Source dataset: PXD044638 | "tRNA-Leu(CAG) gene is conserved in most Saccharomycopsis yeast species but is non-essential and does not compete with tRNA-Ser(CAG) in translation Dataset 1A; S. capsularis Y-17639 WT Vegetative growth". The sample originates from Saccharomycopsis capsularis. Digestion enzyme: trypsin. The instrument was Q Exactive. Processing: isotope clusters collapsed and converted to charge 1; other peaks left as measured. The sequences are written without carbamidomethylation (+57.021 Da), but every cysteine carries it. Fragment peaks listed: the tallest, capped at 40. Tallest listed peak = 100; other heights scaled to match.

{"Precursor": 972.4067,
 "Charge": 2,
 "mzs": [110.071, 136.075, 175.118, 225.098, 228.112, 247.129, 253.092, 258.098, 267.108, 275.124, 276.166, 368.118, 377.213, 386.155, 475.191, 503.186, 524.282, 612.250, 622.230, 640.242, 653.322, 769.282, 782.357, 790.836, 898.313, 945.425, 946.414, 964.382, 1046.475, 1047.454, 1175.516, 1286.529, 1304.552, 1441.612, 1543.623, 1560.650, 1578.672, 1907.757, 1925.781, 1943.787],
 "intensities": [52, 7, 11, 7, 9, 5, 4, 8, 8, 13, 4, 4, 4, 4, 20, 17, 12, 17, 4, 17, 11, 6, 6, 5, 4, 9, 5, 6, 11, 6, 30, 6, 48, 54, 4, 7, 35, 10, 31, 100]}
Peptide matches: {"YSDHHEETYEEFTTR": "99%"}
Chemical formula: C84H114N22O32; Monoisotopic mass: 1942.7969 Da; Error: +1.0 ppm; Intensity explained: 83%; Backbone bonds with an ion: 12 of 14; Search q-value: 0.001; Protein match: Cytochrome c oxidase subunit 6, mitochondrial (DASC09_018970, A0AAV5QIE4); Neutral mass: 1942.799 Da; Termini: one end was not made by the enzyme
Assignments: H immonium 110.071, Y immonium 136.075, y1 175.118, int DH-CO 225.098, int HH-CO 247.129, int DH 253.092, int HE 267.108, int HH 275.124, y2 276.166, y3 377.213, a4 475.191, b4 503.186, y4 524.282, a5 612.250, b5-H2O 622.230, b5 640.242, y5 653.322, b6 769.282, y6 782.357, y7 945.425, y8 1046.475, y9 1175.516, y10 1304.552, y11 1441.612, y12-H2O 1560.650, y12 1578.672, p 1943.787